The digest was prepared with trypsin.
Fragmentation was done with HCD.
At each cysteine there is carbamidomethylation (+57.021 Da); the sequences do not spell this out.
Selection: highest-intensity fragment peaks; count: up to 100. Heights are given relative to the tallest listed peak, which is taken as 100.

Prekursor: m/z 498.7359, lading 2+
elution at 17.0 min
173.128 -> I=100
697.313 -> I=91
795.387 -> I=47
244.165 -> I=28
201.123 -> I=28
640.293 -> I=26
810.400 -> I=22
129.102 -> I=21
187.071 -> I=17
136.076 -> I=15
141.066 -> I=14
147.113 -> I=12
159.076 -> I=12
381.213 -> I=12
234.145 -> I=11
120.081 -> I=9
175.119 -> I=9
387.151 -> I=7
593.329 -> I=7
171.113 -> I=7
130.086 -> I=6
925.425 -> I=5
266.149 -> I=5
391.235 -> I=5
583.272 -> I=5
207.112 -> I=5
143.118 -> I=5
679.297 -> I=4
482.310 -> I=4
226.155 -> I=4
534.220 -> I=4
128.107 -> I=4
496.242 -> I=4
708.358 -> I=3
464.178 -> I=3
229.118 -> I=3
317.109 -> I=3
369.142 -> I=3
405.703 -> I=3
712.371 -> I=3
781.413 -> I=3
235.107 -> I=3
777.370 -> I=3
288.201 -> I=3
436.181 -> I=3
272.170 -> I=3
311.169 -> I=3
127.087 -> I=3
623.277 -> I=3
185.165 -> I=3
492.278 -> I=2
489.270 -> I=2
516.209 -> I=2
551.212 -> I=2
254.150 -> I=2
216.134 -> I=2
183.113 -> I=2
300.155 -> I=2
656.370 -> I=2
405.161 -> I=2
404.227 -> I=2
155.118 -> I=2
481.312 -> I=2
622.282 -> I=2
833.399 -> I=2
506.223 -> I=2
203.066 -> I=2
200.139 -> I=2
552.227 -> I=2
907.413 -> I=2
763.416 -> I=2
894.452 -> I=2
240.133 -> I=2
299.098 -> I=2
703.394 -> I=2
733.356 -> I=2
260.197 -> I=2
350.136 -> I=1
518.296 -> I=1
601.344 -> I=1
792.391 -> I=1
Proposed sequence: ADLGGSDFSK (99%)
Elemental formula: C42H65N11O17; Precursor mass error: +1.3 ppm; Matched intensity: 41%
Annotated peaks: y1+ +K = 147.113, y2+ +S = 234.145, y3+ +F = 381.213, y4+ +D = 496.242, y5+ +S = 583.272, y6+ +G = 640.293, y7+ +G = 697.313, y8+ +L = 810.400, y8++ = 405.703, y9+ +D = 925.425, b2+ +AD = 187.071, b3+ +L = 300.155, y1-H2O+ = 129.102, y1-NH3+ = 130.086, y2-H2O+ = 216.134, y6-H2O+ = 622.282, y8-H2O+ = 792.391, y9-H2O+ = 907.413, a2+ = 159.076, int. GGSD = 317.109, int. SDF = 350.136, imm(F) = 120.081